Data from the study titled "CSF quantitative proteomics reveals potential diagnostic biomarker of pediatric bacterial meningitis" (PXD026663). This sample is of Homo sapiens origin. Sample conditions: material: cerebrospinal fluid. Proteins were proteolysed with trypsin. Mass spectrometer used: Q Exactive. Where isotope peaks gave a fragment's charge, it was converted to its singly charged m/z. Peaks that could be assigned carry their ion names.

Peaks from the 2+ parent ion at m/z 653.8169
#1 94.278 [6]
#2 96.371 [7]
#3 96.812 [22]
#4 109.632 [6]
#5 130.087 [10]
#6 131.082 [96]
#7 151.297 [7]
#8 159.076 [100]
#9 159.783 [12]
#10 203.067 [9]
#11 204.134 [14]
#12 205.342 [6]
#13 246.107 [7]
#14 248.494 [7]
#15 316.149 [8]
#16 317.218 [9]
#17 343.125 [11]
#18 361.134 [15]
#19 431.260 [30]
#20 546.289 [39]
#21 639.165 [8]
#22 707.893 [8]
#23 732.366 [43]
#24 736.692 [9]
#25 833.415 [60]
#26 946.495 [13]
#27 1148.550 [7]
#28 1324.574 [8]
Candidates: not identified